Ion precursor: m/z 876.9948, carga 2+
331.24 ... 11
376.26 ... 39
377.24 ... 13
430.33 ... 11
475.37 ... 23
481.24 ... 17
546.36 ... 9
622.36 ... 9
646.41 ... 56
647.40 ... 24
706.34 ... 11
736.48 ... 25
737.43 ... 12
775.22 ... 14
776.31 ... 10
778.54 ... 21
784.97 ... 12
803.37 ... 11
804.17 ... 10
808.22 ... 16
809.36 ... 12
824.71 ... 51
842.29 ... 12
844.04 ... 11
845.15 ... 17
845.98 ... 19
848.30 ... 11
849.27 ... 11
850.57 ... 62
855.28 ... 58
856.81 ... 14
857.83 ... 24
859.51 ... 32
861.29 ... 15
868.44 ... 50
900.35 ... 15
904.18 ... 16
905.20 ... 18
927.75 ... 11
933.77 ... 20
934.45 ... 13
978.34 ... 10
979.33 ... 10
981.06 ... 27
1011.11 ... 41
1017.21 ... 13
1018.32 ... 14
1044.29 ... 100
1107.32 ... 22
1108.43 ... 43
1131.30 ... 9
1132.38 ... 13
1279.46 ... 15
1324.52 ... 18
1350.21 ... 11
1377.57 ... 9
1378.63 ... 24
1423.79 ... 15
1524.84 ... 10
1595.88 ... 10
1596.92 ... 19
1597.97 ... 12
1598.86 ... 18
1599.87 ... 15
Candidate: [+229.1629]-TVTDEEINFVK[+229.1629] (almost certain, 99%)
Theoretical neutral mass: 1751.9711 Da
Backbone bonds with an ion: 7 of 10
From protein: Ubiquitin carboxyl-terminal hydrolase 28 (USP28, Q96RU2)
Location: 532-542
Species: Homo sapiens
Measured neutral mass: 1751.975 Da
Order taken from the database: T3-D4, E5-I7
Peaks accounted for: [(331.24, "b1"), (376.26, "y1"), (377.24, "y1 iso1"), (430.33, "b2"), (475.37, "y2"), (622.36, "y3"), (646.41, "b4"), (647.40, "b4 iso1"), (736.48, "y4"), (737.43, "y4 iso1"), (868.44, "prec-18(2+)")]

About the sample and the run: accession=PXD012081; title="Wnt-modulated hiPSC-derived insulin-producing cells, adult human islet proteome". The material is from Homo sapiens. The proteins were cleaved with trypsin. MS/MS on Orbitrap Fusion, fragmentation by CID. Fragment m/z values are accurate only to about 0.5.